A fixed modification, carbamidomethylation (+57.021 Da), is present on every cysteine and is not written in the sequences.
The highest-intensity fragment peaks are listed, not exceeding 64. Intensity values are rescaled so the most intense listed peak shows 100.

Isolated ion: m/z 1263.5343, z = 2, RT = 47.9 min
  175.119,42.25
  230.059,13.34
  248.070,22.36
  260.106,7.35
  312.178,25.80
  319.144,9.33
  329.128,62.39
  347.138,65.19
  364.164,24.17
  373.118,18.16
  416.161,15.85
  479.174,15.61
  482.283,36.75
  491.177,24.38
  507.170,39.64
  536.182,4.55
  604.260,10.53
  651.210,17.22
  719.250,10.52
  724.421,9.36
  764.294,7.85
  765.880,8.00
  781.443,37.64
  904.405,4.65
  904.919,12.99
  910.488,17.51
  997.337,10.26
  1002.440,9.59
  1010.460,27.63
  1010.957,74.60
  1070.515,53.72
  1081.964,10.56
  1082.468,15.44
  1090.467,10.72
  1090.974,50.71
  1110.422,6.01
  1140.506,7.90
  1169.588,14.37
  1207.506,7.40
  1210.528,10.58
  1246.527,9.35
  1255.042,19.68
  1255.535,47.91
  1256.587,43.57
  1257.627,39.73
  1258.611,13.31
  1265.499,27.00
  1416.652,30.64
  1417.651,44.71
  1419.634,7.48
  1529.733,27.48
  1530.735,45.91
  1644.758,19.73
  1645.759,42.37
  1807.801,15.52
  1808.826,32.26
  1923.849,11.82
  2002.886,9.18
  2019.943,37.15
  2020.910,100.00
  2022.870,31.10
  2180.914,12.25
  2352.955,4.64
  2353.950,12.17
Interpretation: CSVCPDYDLCSVCEGK(+114.04)GLHR
ID confidence: high
Chemical formula: C101H160N32O36S4 | Precursor mass error: -0.6 ppm | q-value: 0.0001 | Organism: Mus musculus | Order not fixed by the main ion series: C1-S2, P5-D6, C10-S11, G17-L18
Assignments: y1 175.119 | y2 312.178 | y4 482.283 | y5 724.421 | y6 781.443 | y7 910.488 | y8 1070.515 | y9 1169.588 | y11 1416.652 | y12 1529.733 | y13 1644.758 | y16²⁺ 1010.460 | y17²⁺ 1090.467 | b2 248.070 | b3 347.138 | b4 507.170 | b6 719.250 | b8 997.337 | b9 1110.422 | y16-NH3 2002.886 | y17-NH3²⁺ 1081.964 | b2-H2O 230.059 | b3-H2O 329.128 | a3 319.144 | a4 479.174 | int VC 260.106 | int CPD 373.118 | int PDYD 491.177 | int CPDY 536.182 | int PDYDL 604.260 | int PDYDLC 764.294 | y17-NH3²⁺+i 1082.468 | y11+i 1417.651 | y12+i 1530.735

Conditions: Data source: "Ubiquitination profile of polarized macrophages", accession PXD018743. Sample origin: Mus musculus. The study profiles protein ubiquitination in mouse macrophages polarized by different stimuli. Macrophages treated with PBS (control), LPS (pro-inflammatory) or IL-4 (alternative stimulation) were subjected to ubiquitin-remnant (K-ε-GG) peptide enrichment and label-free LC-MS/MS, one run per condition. Sample conditions: material: macrophages; treatment: lipopolysaccharide; extract: K-ε-GG ubiquitin remnant peptide enrichment. Digested with trypsin. Measured on Q Exactive (HCD).